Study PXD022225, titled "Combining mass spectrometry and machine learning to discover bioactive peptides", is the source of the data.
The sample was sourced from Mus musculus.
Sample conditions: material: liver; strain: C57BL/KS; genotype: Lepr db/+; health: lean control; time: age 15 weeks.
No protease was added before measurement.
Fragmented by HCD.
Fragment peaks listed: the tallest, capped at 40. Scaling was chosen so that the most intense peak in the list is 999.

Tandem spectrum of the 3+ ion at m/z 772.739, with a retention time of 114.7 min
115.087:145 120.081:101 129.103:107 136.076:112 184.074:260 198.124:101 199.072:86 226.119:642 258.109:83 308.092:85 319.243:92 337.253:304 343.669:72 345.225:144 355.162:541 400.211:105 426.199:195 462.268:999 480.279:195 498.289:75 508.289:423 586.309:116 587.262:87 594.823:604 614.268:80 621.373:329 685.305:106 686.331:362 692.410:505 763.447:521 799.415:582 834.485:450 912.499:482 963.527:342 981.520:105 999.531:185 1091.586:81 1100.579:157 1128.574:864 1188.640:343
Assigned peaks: 136.08 (imm(Y)) | 198.12 (int(PQ-CO)) | 226.12 (int(PQ)) | 258.11 (int(QE)) | 343.67 (b5++) | 345.23 (y3) | 355.16 (int(EPQ)) | 400.21 (b6++) | 426.20 (int(PQEA)) | 508.29 (y4) | 586.31 (y11-NH3++) | 587.26 (b4) | 594.82 (y11++) | 621.37 (y5) | 686.33 (b5) | 692.41 (y6) | 763.45 (y7) | 799.42 (b6) | 834.49 (y8) | 912.50 (b7) | 963.53 (y9) | 981.52 (b8-H2O) | 999.53 (b8) | 1091.59 (y10) | 1100.58 (a9) | 1128.57 (b9) | 1188.64 (y11)
Proposed peptides:
  [Acetyl]-MERQVLLSEPQEAAALYRGL, 99%
Mods: acetylation on the N-terminus
Molecular formula: C101H166N28O32S
Species: Mus musculus
Neutral mass: 2315.195 Da
Order taken from the database: M1-Q4, R18-L20